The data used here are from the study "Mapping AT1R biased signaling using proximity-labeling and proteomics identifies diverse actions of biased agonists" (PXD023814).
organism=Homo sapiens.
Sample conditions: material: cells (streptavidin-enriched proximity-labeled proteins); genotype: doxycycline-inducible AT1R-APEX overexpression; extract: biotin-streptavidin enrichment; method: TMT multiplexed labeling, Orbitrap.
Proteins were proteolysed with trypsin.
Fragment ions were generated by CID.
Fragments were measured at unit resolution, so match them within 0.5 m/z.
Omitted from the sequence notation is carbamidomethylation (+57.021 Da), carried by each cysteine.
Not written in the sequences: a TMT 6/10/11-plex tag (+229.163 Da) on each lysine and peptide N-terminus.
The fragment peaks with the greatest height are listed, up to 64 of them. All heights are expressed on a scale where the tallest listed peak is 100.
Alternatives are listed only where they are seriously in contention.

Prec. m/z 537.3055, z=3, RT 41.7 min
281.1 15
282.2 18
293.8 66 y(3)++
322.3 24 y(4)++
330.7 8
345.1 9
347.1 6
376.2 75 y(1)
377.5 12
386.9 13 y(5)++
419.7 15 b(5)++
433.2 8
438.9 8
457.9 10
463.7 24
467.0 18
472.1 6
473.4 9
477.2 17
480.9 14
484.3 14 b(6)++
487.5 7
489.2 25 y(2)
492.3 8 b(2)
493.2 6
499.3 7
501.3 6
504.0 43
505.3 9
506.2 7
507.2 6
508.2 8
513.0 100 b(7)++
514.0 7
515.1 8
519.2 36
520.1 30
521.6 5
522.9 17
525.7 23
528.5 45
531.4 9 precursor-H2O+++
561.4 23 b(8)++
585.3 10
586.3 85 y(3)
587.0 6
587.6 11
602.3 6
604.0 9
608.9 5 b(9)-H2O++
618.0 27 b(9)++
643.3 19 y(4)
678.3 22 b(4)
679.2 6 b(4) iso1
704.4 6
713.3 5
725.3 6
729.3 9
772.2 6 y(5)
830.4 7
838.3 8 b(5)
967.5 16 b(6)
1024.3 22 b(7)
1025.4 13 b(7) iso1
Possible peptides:
1) YVSVCEGPLK (prob. 0.99)
Chemical formula: C67[13C]8H122N14[15N]2O20S
Calculated mass: 1608.8951 Da
Precursor error: -0.3 ppm
Intensity explained: 53%
Observed mass: 1608.895 Da
Order not shown by the fragments: Y1-V2, S3-V4